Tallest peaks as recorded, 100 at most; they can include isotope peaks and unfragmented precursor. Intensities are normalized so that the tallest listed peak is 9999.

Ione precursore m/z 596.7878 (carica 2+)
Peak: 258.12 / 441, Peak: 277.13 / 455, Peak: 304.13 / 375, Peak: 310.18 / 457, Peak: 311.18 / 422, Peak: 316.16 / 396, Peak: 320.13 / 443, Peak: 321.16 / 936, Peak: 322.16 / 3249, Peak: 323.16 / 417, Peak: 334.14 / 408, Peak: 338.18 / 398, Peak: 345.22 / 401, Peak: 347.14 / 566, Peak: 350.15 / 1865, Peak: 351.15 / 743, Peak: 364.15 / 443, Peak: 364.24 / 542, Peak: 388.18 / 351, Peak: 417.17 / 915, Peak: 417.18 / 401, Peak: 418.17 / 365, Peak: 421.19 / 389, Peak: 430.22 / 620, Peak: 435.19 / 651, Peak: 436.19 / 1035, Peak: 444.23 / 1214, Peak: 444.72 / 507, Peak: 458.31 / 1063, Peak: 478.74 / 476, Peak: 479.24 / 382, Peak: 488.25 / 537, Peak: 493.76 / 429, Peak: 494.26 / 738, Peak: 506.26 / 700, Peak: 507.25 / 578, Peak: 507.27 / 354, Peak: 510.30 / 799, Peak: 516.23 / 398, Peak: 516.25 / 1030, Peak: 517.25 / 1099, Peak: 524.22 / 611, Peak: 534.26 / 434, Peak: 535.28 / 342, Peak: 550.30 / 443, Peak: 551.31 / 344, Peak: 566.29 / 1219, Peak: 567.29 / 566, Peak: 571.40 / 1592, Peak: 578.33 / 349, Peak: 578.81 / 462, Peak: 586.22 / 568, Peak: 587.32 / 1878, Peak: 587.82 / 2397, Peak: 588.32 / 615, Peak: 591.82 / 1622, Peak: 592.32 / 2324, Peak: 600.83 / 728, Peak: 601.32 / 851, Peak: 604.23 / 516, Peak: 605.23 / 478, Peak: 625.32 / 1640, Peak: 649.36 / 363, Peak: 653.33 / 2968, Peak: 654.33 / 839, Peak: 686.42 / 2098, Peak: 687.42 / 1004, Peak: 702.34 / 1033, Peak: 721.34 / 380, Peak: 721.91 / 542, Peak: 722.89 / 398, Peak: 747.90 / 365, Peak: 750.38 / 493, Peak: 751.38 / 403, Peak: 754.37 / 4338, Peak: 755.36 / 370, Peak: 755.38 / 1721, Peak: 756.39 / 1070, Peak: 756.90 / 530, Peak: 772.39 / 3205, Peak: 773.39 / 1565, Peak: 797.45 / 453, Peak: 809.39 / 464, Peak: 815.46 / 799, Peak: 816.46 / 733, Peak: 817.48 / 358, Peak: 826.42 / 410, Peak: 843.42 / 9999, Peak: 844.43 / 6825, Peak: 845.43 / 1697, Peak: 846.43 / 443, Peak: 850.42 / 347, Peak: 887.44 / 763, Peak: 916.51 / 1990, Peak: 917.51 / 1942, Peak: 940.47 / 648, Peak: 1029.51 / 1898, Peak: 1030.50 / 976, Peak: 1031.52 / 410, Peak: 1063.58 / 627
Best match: YWAFDTVYK
Reliability: 99%
Theoretical neutral mass: 1191.5601 Da
Error: +0.8 ppm
Share of listed intensity explained: 42%
Backbone bonds with an ion: 6 of 8
Ion assignments: 310.18 y2+ | 322.16 a2+ | 323.16 a2+ M+1 | 350.15 b2+ | 351.15 b2+ M+1 | 364.15 int FDT | 421.19 b3+ | 435.19 int AFDT | 510.30 y4+ | 625.32 y5+ | 754.37 y6-H2O+ | 755.36 y6-NH3+ | 755.38 y6-H2O+ M+1 | 772.39 y6+ | 773.39 y6+ M+1 | 843.42 y7+ | 844.43 y7+ M+1 | 845.43 y7+ M+2 | 846.43 y7+ M+3 | 1029.51 y8+ | 1030.50 y8+ M+1
Probable second peptide in the scan: QFTEDLIGLR (2+, m/z 596.32): 345.22 y3+ | 458.31 y4+ | 571.40 y5+ | 686.42 y6+ | 815.46 y7+ | 916.51 y8+ | 1063.58 y9+

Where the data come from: This one is from Adineta vaga. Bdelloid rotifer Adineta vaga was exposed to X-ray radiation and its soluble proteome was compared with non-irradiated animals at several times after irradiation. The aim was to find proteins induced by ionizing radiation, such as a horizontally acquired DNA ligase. Conditions of this sample: material: whole animal soluble protein extract. Protein digestion was performed with trypsin. The instrument used was timsTOF Pro.